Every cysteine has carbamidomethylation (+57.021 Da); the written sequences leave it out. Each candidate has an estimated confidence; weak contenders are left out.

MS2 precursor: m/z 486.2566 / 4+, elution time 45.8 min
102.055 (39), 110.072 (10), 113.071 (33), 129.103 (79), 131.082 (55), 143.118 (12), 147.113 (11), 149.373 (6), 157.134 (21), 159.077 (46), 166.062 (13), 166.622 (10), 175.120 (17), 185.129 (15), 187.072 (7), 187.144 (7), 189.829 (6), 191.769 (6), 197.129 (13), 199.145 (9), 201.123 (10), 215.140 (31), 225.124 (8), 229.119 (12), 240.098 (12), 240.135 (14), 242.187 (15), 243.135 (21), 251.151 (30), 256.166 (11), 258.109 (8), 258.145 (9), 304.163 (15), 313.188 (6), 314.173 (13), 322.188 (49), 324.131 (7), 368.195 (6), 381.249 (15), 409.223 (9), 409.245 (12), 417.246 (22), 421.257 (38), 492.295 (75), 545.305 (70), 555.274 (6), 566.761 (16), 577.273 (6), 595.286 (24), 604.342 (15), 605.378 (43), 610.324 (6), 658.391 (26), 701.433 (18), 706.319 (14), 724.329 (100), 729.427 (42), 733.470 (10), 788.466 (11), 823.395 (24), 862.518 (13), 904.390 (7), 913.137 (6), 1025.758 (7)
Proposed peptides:
#1 GTIHGEEVEQEKIAVFR: 99%
Modifications: none; Elemental formula: C85H136N24O28; Share of listed intensity explained: 59%; Measured neutral mass: 1940.997 Da; Stretches of unproven order: G1-T2, I3-H4, G5-E6, E9-Q10
Labelled peaks:
- 175.120: y1
- 322.188: y2
- 421.257: y3
- 492.295: y4
- 605.378: y5
- 733.470: y6
- 862.518: y7
- 159.077: b2
- 409.223: b4
- 595.286: b6
- 724.329: b7
- 823.395: b8
- 577.273: b6-H2O
- 706.319: b7-H2O
- 131.082: a2
- 157.134: internal-IA-CO
- 185.129: internal-IA
- 187.072: internal-GE
- 187.144: internal-TI-CO
- 197.129: internal-TI-H2O
- 201.123: internal-EV-CO
- 215.140: internal-TI
- 229.119: internal-EV
- 240.098: internal-EQ-H2O
- 240.135: internal-EK-H2O
- 242.187: internal-KI
- 251.151: internal-IH
- 258.109: internal-EQ
- 258.145: internal-EK
- 324.131: internal-HGE
- 102.055: imm. E
- 110.072: imm. H

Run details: The specimen is from Homo sapiens. Proteins were subjected to digestion with trypsin. Ions fragmented via HCD.